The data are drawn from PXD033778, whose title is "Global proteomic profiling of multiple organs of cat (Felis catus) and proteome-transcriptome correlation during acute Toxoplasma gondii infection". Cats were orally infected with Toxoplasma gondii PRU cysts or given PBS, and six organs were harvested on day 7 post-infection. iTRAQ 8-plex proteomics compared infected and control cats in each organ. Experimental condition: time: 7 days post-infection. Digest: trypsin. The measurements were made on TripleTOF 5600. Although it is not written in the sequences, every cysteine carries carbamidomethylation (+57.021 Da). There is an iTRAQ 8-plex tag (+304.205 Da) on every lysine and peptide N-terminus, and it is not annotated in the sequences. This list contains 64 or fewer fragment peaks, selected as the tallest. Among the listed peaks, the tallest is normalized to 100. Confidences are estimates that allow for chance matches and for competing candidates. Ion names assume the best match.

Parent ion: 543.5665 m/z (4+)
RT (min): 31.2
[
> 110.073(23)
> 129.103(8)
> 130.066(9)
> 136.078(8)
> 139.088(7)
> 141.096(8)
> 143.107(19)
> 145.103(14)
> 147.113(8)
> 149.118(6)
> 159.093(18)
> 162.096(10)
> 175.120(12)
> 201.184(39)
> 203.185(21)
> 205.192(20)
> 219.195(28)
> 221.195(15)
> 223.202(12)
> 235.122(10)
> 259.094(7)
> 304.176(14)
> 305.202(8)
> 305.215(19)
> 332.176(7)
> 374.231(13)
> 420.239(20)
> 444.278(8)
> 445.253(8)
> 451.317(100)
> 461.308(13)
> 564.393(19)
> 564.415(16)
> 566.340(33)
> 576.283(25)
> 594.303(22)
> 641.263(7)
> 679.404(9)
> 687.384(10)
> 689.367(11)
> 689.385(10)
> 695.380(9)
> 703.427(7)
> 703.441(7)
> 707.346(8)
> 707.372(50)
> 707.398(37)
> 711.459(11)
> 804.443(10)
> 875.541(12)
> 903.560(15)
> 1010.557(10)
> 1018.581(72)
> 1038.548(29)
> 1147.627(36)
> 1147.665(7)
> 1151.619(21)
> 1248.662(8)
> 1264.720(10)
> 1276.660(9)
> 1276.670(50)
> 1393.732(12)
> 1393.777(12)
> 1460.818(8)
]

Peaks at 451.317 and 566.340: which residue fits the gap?
A difference of 115.023 is observed; it matches aspartate (D), residue mass 115.027.

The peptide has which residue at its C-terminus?
Residue: lysine (K).

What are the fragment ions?
y1 (451.317), y2 (566.340), b1 (420.239), b3 (594.303), b4 (707.398), b5 (804.443), b7 (1038.548), b8 (1151.619), b9 (1264.720), b10 (1393.777), b3-H2O (576.283), b4-H2O (689.385), a7 (1010.557), internal LPPH (445.253), internal PPHILE (687.384), immonium H (110.073)

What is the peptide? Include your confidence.
DSSLPPHILEVIDK
P(correct): 0.99
Lower-ranked matches: nothing close

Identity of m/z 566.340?
The signal at m/z 566.340 is annotated y2: the last 2 residues (DK), charge 1+.

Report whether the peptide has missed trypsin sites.
None present.